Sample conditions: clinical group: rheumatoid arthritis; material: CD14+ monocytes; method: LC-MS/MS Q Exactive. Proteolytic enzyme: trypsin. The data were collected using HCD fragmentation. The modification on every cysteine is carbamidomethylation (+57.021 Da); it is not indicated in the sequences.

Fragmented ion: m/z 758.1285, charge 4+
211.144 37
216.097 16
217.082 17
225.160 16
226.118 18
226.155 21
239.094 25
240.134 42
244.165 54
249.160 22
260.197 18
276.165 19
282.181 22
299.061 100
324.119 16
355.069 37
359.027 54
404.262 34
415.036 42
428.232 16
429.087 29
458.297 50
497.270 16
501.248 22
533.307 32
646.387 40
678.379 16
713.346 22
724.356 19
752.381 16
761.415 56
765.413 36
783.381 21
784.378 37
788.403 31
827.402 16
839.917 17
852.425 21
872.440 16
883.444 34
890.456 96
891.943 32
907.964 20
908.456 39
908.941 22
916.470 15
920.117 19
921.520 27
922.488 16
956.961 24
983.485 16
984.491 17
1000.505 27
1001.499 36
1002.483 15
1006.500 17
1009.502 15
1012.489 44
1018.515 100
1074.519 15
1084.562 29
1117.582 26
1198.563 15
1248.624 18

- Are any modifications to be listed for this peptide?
  Yes, this peptide carries cyclisation to pyroglutamate on the N-terminus.

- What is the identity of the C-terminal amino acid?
  Arginine, R.

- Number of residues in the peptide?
  25 amino acid residues.

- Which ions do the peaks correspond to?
  internal ES 217.082
b2 240.134
y2 276.165
y3 404.262
b4 497.270
y8-NH3++ 501.248
y4 533.307
y5 646.387
b6 713.346
y12++ 724.356
y6 761.415
b13-NH3++ 783.381
b7 784.378
y13++ 788.403
b14++ 827.402
y14++ 852.425
y7-H2O 872.440
b8 883.444
y7 890.456
y15-NH3++ 907.964
y15++ 916.470
b16++ 956.961
a9 984.491
y8-H2O 1000.505
y8-NH3 1001.499
b17++ 1006.500
y16++ 1009.502
b9 1012.489
y8 1018.515
y9 1117.582
b10 1198.563
y10 1248.624

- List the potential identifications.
  [Gln->pyro-Glu]-QKKESEAVEWQQKAQMVQEDLEKTR (confidence 99%)

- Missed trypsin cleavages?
  4 altogether: after K2, K3, K13 and K23.